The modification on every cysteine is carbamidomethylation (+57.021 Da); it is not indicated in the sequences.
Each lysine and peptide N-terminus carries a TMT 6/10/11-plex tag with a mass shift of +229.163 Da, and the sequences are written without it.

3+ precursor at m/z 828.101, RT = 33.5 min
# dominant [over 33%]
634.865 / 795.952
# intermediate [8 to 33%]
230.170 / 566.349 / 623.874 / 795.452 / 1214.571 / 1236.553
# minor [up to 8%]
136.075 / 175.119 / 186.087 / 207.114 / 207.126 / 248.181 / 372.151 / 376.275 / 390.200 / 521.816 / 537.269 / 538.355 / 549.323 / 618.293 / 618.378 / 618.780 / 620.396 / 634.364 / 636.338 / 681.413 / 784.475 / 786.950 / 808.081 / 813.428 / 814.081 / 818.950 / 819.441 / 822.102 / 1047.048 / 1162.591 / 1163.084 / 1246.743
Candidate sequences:
* CFVNSVYDPEKGETK plus a sodium ion in place of a proton (+21.982 Da), site not determined	0.40
Measured neutral mass: 2481.281 Da
Peak annotations: immonium Y (136.075), cleaved tag (230.170), y1 (376.275), b1 (390.200), b2 (537.269), y7(2+) (623.874), b3 (636.338), p-H2O(3+) (822.102), y14(2+) (1047.048), b8 (1236.553), y7 (1246.743)

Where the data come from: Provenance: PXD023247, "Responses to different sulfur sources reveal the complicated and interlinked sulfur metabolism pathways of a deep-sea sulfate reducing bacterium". Source species: Oceanidesulfovibrio marinus. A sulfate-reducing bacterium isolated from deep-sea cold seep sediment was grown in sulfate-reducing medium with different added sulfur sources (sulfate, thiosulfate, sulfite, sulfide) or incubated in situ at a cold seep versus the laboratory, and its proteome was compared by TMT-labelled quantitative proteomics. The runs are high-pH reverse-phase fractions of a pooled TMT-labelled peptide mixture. Experimental condition: run type: fraction series; strain: CS1; material: cells. The peptides come from proteins digested with trypsin. Tandem mass spectra were obtained on Q Exactive Plus by means of HCD fragmentation.